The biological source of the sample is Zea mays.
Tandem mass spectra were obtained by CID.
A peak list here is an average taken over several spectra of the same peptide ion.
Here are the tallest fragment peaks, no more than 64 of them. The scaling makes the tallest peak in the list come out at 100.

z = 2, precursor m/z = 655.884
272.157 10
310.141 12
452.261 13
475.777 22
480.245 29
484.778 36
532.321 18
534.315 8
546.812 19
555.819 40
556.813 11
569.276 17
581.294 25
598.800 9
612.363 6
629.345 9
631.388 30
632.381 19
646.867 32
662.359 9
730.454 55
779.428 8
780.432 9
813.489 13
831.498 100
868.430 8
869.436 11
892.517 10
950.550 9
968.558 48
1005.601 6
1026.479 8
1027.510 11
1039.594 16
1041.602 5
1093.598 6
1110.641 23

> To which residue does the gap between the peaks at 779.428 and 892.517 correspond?
The step is 113.089; leucine or isoleucine (L/I) has residue mass 113.084 and matches it.

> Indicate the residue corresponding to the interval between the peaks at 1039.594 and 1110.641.
The spacing comes out at 71.047. That corresponds to alanine (A), residue mass 71.037.

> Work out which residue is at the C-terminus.
Arginine, written R.

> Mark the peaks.
532.321 -> y4, 631.388 -> y5, 730.454 -> y6, 831.498 -> y7, 968.558 -> y8, 484.778 -> y8++, 1039.594 -> y9, 1110.641 -> y10, 555.819 -> y10++, 612.363 -> y11++, 272.157 -> b3, 480.245 -> b5, 581.294 -> b6, 779.428 -> b8, 892.517 -> b9, 1005.601 -> b10, 813.489 -> y7-H2O, 950.550 -> y8-H2O, 475.777 -> y8-H2O++, 1093.598 -> y10-NH3, 546.812 -> y10-H2O++, 662.359 -> b7-H2O, 452.261 -> a5, 646.867 -> precursor-H2O++, 310.141 -> AHT internal, 632.381 -> y5 isotope

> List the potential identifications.
SIAAHTVVLLMR [0.99]

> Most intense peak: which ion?
Peak m/z 831.498 -> y7: the last 7 residues (TVVLLMR), charge 1+.